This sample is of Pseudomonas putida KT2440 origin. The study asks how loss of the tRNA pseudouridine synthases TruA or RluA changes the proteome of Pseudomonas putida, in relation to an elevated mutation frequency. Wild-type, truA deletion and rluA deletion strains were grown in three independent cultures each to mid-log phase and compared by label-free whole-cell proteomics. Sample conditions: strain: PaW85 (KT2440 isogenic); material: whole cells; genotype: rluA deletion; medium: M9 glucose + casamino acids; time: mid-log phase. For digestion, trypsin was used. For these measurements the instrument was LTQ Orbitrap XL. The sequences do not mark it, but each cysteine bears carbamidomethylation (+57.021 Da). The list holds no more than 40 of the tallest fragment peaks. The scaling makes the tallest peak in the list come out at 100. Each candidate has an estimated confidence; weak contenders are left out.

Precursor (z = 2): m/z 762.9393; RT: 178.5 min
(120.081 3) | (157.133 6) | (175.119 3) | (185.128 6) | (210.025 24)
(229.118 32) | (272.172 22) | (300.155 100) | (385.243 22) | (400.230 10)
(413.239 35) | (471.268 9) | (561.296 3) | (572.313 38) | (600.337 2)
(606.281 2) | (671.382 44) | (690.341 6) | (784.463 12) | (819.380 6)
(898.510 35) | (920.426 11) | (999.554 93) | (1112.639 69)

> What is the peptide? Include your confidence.
1. LDAIITNLVTAQPR: good, 85%
2. LDAILTNLVTAQPR: speculative, 10%
Mass alone cannot separate the I and L versions.

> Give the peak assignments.
157.13 internal AI-CO, 175.12 y1, 185.13 internal AI, 229.12 b2, 272.17 y2, 300.16 b3, 385.24 a4, 400.23 y3, 413.24 b4, 471.27 y4, 572.31 y5, 671.38 y6, 784.46 y7, 898.51 y8, 999.55 y9, 1112.64 y10

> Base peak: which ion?
m/z 300.155 = b3; the first 3 residues (LDA), charge 1+.

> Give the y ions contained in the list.
y1, y2, y3, y4, y5, y6, y7, y8, y9 and y10.

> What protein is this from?
Amino acid ABC transporter, periplasmic amino acid-binding protein (PP_0657, Q88Q41), residues 201 to 214.

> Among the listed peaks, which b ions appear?
b2, b3 and b4.